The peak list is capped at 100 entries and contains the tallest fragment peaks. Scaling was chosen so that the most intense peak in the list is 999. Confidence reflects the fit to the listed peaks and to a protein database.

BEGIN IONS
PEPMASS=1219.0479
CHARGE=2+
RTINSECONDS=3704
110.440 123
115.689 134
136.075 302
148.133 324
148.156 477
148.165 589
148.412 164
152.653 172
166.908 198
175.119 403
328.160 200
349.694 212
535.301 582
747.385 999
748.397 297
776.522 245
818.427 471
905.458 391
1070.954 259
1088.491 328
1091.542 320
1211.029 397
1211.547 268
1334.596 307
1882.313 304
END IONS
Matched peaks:
  175.12 y1
  535.30 y4
  747.39 y6
  818.43 y7
  905.46 y8
  1091.54 y9
  1334.60 y12
  328.16 internal VNN
  136.08 Y immonium
Proposed sequence: YVNNYTNSFGGEWSAPDTMKR
Certainty: strong, 90%
PTMs: none
Monoisotopic mass: 2436.0805 Da
Error: +0.3 ppm
Backbone bonds with an ion: 7 of 20
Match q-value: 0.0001
Organism: Homo sapiens
Measured neutral mass: 2436.081 Da

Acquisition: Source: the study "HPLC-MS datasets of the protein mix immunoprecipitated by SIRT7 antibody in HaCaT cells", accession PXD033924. Sample source (organism): Homo sapiens. Proteins were proteolysed with trypsin. Spectra were acquired by HCD fragmentation; the instrument was Orbitrap Fusion.